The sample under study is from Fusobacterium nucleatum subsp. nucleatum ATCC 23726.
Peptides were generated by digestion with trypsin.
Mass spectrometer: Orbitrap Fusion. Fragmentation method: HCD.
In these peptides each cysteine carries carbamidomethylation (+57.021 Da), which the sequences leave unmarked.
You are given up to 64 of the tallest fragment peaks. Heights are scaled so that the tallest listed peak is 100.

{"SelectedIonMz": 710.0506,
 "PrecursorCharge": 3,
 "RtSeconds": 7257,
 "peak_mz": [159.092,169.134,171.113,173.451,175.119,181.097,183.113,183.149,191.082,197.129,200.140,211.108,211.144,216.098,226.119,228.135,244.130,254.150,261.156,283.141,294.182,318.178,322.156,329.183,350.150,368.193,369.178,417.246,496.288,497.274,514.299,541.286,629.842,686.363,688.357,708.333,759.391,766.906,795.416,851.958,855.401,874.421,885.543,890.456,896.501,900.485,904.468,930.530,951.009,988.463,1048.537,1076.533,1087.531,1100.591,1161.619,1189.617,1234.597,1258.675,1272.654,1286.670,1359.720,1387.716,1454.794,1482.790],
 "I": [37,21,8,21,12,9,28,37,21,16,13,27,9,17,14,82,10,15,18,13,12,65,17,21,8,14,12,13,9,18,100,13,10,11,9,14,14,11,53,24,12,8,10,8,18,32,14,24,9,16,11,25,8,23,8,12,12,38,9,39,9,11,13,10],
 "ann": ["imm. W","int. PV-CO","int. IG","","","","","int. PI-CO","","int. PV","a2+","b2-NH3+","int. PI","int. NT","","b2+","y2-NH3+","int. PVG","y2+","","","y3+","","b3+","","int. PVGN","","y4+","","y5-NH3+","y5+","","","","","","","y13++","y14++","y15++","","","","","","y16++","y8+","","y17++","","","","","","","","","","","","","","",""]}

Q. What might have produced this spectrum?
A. LNTPIGPLRFDFGWPVGNK
Confidence in the match: near certain
Lower-ranked matches: none close

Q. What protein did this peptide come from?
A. Outer membrane protein, OMP85 family (HMPREF0397_1768, D5REY3), residues 668 to 686.